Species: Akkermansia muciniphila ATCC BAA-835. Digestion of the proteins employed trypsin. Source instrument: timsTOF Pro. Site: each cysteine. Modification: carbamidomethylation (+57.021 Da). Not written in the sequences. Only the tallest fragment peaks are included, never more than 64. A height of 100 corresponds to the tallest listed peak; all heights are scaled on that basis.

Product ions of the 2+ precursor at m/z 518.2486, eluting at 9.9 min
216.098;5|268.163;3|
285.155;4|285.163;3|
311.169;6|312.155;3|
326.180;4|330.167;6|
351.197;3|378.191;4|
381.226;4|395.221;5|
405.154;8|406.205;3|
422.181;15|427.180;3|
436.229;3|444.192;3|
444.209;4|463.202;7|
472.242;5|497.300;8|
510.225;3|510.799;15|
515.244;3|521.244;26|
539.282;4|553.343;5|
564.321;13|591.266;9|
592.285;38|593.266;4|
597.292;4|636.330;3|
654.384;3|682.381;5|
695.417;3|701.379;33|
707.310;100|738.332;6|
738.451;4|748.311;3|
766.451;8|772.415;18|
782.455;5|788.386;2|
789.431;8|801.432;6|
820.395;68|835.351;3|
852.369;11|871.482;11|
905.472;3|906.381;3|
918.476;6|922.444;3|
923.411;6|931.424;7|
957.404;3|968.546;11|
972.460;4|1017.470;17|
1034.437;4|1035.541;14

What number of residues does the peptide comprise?
9 residues long.

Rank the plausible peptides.
1. NTLDAVSCR - 99%

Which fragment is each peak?
422.181 (y(3)) | 521.244 (y(4)) | 592.285 (y(5)) | 707.310 (y(6)) | 820.395 (y(7)) | 216.098 (b(2)) | 444.209 (b(4)) | 515.244 (b(5)) | 405.154 (y(3)-NH3) | 311.169 (b(3)-H2O) | 312.155 (b(3)-NH3) | 427.180 (b(4)-NH3) | 597.292 (b(6)-NH3) | 330.167 (internal TLD)

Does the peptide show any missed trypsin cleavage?
Zero missed sites.